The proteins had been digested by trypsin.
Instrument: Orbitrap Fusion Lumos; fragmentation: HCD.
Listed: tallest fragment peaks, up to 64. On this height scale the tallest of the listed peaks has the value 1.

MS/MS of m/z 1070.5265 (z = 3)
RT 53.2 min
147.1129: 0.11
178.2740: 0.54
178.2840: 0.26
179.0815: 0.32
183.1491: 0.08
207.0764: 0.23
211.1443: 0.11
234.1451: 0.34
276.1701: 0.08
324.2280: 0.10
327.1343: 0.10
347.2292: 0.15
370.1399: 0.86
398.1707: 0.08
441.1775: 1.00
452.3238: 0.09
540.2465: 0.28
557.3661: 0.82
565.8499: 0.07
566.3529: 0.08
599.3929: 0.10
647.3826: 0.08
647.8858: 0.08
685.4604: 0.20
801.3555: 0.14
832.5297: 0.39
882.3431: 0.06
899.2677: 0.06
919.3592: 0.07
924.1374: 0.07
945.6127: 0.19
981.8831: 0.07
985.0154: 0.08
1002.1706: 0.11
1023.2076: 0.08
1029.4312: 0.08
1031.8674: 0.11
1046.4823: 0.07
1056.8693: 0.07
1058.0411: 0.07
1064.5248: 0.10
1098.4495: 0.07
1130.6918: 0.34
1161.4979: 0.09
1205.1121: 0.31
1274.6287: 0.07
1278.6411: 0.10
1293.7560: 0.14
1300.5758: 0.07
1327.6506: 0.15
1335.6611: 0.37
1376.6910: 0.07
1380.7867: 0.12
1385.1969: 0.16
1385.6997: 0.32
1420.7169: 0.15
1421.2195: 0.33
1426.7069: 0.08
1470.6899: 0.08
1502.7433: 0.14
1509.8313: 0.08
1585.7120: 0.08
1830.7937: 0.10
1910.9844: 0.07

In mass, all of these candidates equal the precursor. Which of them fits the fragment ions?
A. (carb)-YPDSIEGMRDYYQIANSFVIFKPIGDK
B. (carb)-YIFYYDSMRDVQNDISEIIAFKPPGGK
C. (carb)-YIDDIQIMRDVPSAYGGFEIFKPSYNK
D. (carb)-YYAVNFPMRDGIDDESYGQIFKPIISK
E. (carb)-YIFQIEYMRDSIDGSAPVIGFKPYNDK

Which one? D, (carb)-YYAVNFPMRDGIDDESYGQIFKPIISK. Matched ions (b and y): 2 for A, 3 for B, 3 for C, 26 for D and 2 for E.

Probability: 0.90
Peak assignments:
147.11 → y1+
234.15 → y2+
347.23 → y3+
557.37 → y5+
685.46 → y6+
832.53 → y7+
945.61 → y8+
1130.69 → y10+
565.85 → y10++
1293.76 → y11+
647.38 → y11++
1380.79 → y12+
1509.83 → y13+
1205.11 → y21++
1278.64 → y22++
1335.66 → y23++
1385.20 → y24++
1420.72 → y25++
207.08 → b1+
370.14 → b2+
441.18 → b3+
540.25 → b4+
801.36 → b6+
1300.58 → b10+
1470.69 → b12+
1585.71 → b13+
1376.69 → y24-NH3++
179.08 → a1+
1064.52 → parent-H2O+++
183.15 → PI-CO internal
211.14 → PI internal
276.17 → FK internal
324.23 → PII internal
452.32 → KPII internal
566.35 → y10++ isotope
647.89 → y11++ isotope
1385.70 → y24++ isotope
1421.22 → y25++ isotope